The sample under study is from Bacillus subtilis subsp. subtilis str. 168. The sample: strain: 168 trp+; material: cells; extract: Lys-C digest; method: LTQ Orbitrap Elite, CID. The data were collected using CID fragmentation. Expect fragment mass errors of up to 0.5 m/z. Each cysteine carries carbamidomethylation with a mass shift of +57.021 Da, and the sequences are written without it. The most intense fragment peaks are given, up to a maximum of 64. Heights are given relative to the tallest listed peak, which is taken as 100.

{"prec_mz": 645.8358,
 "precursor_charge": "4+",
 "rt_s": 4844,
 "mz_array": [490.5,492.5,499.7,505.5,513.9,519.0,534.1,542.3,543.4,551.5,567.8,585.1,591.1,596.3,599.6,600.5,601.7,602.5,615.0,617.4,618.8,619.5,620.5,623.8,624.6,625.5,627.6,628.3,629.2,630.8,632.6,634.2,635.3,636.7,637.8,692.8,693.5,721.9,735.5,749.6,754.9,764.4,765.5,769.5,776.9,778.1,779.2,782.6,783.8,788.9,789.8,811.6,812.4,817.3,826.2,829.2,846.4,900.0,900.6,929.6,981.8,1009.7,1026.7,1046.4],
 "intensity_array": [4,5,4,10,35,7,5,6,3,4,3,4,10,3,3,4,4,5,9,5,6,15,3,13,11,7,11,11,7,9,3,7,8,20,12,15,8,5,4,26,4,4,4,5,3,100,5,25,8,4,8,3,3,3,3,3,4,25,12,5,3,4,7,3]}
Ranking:
* ITLTSRAFHNDQLGPFYEK(carb)TAK	0.85
* other	0.15
PTMs: carbamylation on K19
Molecular formula: C116H178N32O35
Bond coverage: 7 of 21
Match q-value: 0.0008
Source protein: Ornithine aminotransferase (rocD, P38021)
Protein positions: 75-96
Taxon: Bacillus subtilis
Neutral mass: 2579.314 Da
Matched peaks: 490.5 y4; 619.5 y5; 782.6 y6; 929.6 y7; 1026.7 y8; 513.9 y8²⁺; 692.8 b12²⁺; 749.6 b13²⁺; 900.0 b16²⁺; 620.5 y5 iso1; 783.8 y6 iso1